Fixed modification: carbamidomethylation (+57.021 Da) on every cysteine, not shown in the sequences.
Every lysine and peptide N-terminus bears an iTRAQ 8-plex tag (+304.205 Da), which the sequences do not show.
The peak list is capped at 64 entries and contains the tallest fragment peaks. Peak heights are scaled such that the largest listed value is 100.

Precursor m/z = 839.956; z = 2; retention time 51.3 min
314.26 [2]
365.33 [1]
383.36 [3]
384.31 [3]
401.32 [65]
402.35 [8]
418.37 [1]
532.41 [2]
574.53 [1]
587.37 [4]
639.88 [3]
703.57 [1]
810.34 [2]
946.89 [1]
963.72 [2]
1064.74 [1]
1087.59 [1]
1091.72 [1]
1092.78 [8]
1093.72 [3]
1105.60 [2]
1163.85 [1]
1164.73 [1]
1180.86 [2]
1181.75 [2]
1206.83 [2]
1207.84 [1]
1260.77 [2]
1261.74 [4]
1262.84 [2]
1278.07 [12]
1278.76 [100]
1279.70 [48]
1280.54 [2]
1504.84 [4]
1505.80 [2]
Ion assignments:
b8	1278.76
y3	401.32
b8 iso1	1279.70
y3 iso1	402.35
b6	1092.78
y5	587.37
b10	1504.84
y3-H2O	383.36
b6 iso1	1093.72
b8^2+	639.88
b10 iso1	1505.80
b8-H2O	1260.77
b5	963.72
b7	1163.85
b3	703.57
b1	418.37
b2	574.53
y9-H2O	1087.59
b7 iso1	1164.73
Leading candidate: LRELFEADPER
Est. probability: 0.99
Formula: C67[13C]7H119N20[15N]O23 | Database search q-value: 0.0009 | Order not fixed by the main ion series: L4-F5, P9-E10

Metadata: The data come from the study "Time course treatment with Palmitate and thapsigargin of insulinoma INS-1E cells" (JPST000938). organism=Rattus rattus. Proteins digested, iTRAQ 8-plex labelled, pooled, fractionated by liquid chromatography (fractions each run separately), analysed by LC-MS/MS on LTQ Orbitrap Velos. Experimental condition: material: INS-1E insulinoma cells; strain: INS-1E. Protein digestion was performed with trypsin. Setup: LTQ Orbitrap Velos, CID. Fragments were measured at unit resolution, so match them within 0.5 m/z.